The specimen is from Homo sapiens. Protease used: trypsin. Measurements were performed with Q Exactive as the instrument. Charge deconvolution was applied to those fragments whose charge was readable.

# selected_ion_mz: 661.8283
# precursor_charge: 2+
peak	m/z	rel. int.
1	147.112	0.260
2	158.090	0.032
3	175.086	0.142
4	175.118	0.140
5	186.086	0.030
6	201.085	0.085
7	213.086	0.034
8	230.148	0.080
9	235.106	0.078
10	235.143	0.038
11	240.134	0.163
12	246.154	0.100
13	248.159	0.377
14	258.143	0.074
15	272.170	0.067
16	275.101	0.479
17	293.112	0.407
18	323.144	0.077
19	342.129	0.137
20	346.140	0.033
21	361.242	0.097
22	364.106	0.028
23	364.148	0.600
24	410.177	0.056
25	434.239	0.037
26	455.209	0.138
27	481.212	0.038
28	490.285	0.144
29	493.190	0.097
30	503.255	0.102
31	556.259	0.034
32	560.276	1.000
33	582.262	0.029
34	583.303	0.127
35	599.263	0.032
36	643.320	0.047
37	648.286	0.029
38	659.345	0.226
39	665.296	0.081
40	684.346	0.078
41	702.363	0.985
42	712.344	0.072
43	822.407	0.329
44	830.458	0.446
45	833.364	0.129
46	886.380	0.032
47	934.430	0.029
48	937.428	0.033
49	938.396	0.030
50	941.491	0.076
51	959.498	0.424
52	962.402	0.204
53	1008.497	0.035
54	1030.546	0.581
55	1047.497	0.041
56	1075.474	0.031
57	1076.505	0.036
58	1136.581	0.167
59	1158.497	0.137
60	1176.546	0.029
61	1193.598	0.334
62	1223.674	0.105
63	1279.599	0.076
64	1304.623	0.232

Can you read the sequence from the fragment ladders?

The precursor m/z of 661.8283 at charge 2+ translates to a neutral mass of 1321.642 Da.

y series from the C-terminal end, starting value H2O + H+ (19.018):
y1 147.112: +128.094 = K
y2 248.159: +101.047 = T
y3 361.242: +113.083 = L/I
y4 490.285: +129.043 = E
y6 702.363: +212.078 = possibly D + P
y7 830.458: +128.095 = K
y8 959.498: +129.040 = E
y10 1193.598: +234.100 = possibly A + Y, or F + S, or H + P
MH+ minus the last y ion: 129.05 = a gap consistent with E

From the N-terminus, the b series, with one proton (1.007) as its origin:
b2 293.112: +292.105 = possibly E + Y
b3 364.148: +71.036 = A
b4 493.190: +129.042 = E
b? 833.364: +340.174 = a gap that this step does not resolve
b? 962.402: +129.038 = E
b? 1176.546: +214.144 = possibly L/I + T
From: last b ion; to: whole peptide (MH+ - H2O); difference: 128.09 = K

From b 293.112, y 1193.598 and the neutral mass: 163.05 = Y

The steps fix [gap 129.05]YAEK[gap 212.078]ELTK, where a mass stands for residues that they leave open. Read L as L or I.

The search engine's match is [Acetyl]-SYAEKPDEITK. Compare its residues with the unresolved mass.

- [Acetyl]-S: calculated 129.043, observed 129.05
- PD: calculated 212.080, observed 212.078
Total: 1321.640 Da calculated, 1321.642 Da from the precursor.

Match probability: 0.99
Interpreted peaks:
702.36 → y6
364.15 → b3
275.10 → b2-H2O
830.46 → y7
959.50 → y8
293.11 → b2
248.16 → y2
1193.60 → y10
147.11 → y1
962.40 → b8
240.13 → internal EK-H2O
490.29 → y4
455.21 → internal PDEI
342.13 → internal PDE
833.36 → b7
493.19 → b4
361.24 → y3
201.09 → internal AE
230.15 → y2-H2O
684.35 → y6-H2O
235.11 → internal YA
941.49 → y8-H2O
258.14 → internal EK
556.26 → internal PDEIT
213.09 → internal PD
346.14 → b3-H2O
1176.55 → b10